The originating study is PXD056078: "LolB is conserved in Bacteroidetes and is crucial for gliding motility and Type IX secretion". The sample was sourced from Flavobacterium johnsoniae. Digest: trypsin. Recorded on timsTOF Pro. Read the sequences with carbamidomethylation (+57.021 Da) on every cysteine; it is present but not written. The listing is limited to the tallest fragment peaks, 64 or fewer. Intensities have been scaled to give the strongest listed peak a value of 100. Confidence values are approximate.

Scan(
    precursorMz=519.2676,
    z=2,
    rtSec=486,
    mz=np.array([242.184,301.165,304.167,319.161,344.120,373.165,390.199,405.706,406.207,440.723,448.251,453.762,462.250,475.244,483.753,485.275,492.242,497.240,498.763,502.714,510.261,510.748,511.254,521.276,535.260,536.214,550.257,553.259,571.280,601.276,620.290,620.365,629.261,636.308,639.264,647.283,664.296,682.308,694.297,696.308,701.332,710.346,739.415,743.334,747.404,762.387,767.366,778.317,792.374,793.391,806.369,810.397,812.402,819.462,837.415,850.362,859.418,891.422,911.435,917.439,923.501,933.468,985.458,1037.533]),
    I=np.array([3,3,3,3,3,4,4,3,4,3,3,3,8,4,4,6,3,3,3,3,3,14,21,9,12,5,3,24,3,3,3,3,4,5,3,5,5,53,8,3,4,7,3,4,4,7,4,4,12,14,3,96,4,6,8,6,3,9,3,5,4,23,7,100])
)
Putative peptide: NIKEYNEK - 99%
Modifications: none | Precursor error: +1.7 ppm | Cleavages seen: 7 of 7 | Observed mass: 1036.521 Da | Residues the ladder does not order: none
Annotated peaks:
373.165 y3-NH3
390.199 y3
405.706 y6++
462.250 y7++
485.275 b4
510.261 parent-H2O++
510.748 parent-NH3++
535.260 y4-H2O
553.259 y4
664.296 y5-H2O
682.308 y5
762.387 b6
792.374 y6-H2O
793.391 y6-NH3
810.397 y6
891.422 b7
923.501 y7
1037.533 parent